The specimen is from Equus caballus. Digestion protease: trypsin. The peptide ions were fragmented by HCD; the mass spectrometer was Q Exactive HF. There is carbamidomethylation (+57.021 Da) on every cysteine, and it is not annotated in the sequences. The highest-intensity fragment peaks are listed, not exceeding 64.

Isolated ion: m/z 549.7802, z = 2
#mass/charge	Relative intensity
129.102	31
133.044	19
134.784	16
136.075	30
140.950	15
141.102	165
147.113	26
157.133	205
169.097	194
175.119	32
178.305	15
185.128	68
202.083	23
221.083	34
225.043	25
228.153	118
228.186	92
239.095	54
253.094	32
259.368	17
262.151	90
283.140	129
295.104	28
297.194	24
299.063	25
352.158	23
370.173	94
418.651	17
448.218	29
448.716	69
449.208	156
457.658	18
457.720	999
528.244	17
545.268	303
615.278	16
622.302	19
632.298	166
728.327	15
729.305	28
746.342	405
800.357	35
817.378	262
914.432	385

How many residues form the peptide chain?
11 residues.

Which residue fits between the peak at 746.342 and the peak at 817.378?
That is a gap of 71.036, so it matches alanine (A) (residue mass 71.037).

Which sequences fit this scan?
ALPANSPGESR (99%)

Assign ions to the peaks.
y1 175.119, y2 262.151, y4 448.218, y5 545.268, y6 632.298, y7 746.342, y8 817.378, y9 914.432, y9^2 457.720, b2 185.128, y5-NH3 528.244, y6-NH3 615.278, y7-H2O 728.327, y8-NH3 800.357, y9-H2O^2 448.716, y9-NH3^2 449.208, a2 157.133, internal-PA-CO 141.102, internal-PA 169.097, internal-NS 202.083, internal-PAN 283.140, internal-PANS 370.173

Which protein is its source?
Calcium-transporting ATPase (ATP2B4, A0A9L0R4P2), residues 8 to 18.

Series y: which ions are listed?
y1, y2, y4, y5, y6, y7, y8 and y9.

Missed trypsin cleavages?
There are none.

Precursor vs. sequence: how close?
With a calculated m/z of 549.7805, the error comes to -0.6 ppm.